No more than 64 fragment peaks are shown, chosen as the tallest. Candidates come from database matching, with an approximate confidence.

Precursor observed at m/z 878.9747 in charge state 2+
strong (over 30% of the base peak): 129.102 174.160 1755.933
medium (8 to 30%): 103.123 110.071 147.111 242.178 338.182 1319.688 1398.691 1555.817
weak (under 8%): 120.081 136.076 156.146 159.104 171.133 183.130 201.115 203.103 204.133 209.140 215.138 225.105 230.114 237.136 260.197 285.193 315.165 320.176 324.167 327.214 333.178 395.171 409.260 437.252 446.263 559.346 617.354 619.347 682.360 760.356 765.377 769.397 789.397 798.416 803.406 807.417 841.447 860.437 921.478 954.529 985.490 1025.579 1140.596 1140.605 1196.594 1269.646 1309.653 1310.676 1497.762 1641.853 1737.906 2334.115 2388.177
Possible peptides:
* RLTQVNELADEEVLK: 90%
Chemical formula: C75H129N21O27
Theoretical neutral mass: 1755.9367 Da
Explained intensity: 29%
Bond coverage: 8 of 14
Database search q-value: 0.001
Precursor neutral mass: 1755.935 Da
Order taken from the database: R1-E7
Annotation: y1-H2O = 129.102, y1 = 147.111, y2 = 260.197, y5 = 617.354, y7 = 803.406, b7 = 841.447, b8 = 954.529, b9 = 1025.579, b10 = 1140.605, b11 = 1269.646, b12 = 1398.691, b13 = 1497.762

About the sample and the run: Digestion was done with trypsin.